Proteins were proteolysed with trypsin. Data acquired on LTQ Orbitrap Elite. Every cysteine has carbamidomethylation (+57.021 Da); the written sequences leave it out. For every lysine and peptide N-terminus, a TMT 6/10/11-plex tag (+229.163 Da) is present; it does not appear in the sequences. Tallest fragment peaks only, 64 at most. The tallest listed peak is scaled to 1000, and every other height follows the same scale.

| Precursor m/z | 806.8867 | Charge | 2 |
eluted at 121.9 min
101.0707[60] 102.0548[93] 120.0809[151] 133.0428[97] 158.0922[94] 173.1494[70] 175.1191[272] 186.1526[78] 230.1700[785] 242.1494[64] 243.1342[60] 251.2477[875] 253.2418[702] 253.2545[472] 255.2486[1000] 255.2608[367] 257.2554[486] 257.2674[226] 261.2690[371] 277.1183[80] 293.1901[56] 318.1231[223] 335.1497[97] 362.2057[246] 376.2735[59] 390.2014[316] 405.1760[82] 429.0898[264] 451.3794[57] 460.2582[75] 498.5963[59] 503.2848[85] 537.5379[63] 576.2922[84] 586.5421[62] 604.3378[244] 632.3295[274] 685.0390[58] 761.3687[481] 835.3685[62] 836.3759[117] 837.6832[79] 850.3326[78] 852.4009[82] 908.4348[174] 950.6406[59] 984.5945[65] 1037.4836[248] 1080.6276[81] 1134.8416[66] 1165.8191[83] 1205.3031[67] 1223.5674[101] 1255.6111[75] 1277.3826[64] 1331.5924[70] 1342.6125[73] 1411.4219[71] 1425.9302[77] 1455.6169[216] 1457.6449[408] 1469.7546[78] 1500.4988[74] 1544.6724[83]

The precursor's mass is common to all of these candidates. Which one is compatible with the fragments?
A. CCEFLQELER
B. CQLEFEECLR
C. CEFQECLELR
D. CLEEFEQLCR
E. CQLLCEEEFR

Selected: D, CLEEFEQLCR. For the b and y ions, the match counts are 3 for A, 3 for B, 3 for C, 11 for D and 3 for E.

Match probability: 99%
Fragment ions:
m/z 175.1191: y1
m/z 335.1497: y2
m/z 576.2922: y4
m/z 852.4009: y6
m/z 1223.5674: y9
m/z 390.2014: b1
m/z 503.2848: b2
m/z 632.3295: b3
m/z 761.3687: b4
m/z 908.4348: b5
m/z 1037.4836: b6
m/z 158.0922: y1-NH3
m/z 318.1231: y2-NH3
m/z 835.3685: y6-NH3
m/z 362.2057: a1
m/z 604.3378: a3
m/z 405.1760: internal FEQ
m/z 101.0707: immonium Q
m/z 102.0548: immonium E
m/z 120.0809: immonium F
m/z 133.0428: immonium C(cam)
m/z 230.1700: whole tag